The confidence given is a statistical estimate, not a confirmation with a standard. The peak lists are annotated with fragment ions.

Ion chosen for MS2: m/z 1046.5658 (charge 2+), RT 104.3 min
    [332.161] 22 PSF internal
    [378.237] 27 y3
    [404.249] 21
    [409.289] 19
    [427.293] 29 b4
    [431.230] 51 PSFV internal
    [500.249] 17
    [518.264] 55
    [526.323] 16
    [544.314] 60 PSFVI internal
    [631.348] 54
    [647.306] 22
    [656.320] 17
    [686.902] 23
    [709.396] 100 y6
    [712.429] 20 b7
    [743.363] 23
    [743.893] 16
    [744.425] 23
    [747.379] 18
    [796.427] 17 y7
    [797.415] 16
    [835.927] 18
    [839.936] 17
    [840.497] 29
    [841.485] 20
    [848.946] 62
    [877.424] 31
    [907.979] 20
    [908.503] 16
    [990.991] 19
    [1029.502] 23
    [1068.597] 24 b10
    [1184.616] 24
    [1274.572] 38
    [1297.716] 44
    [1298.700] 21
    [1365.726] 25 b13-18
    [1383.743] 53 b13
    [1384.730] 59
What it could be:
1. VLITLGDQDIDLSPSFVIF (0.90)
PTMs: none
Elemental formula: C98H154N20O30
Bonds covered: 6 of 18
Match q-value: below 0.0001
Organism: Homo sapiens
Cleavage: one end was not made by the enzyme
Order not fixed by the main ion series: V1-T4, L5-D7, Q8-I10, D11-L12, P14-F16, V17-F19

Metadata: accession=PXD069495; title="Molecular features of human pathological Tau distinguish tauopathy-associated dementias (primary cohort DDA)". Sample organism: Homo sapiens. Conditions of this sample: material: cerebral cortex; clinical group: chronic traumatic encephalopathy; extract: sarkosyl-insoluble fraction. Protease for the digest: trypsin. The spectra were recorded on timsTOF Pro.